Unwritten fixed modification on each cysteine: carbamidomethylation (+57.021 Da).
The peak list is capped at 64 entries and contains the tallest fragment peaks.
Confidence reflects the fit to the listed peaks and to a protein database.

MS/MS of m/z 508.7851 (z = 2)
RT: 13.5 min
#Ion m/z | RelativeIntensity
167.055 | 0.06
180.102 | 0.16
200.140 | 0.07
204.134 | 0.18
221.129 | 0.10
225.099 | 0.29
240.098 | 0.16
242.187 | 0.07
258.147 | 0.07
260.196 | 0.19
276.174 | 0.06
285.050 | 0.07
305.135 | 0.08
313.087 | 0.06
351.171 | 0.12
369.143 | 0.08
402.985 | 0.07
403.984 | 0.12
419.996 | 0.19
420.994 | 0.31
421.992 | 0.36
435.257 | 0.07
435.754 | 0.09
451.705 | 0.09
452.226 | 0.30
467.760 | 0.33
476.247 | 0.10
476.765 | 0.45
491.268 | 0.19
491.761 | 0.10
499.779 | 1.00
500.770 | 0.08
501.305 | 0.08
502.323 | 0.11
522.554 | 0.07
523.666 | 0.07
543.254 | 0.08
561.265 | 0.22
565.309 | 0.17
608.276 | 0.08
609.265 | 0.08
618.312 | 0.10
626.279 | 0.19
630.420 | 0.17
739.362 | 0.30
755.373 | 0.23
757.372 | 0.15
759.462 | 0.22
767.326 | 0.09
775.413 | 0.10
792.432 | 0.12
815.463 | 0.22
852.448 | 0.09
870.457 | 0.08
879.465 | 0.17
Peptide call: EQEKEIIK [0.99]
Modifications: none; Chemical formula: C44H77N11O16; Bond coverage: 5 of 7; Protein: Uncharacterized protein (aq_199, O66578); Protein positions: 294-301; Observed mass: 1015.556 Da
Annotated peaks: 260.20 is y2, 502.32 is y4, 630.42 is y5, 759.46 is y6, 757.37 is b6, 870.46 is b7, 242.19 is y2-18, 435.26 is y7-18^2, 435.75 is y7-17^2, 240.10 is b2-18, 369.14 is b3-18, 626.28 is b5-18, 739.36 is b6-18, 852.45 is b7-18, 499.78 is p-18^2

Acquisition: The biological material was derived from Aquifex aeolicus. Recorded for this sample: strain: VF5; material: cells; medium: SME mineral medium with thiosulfate under H2/CO2; time: late exponential phase; extract: total protein extract (5% SDS), S-Trap digestion. Proteolysis was carried out with trypsin. Tandem mass spectra were obtained on Q Exactive by means of HCD fragmentation.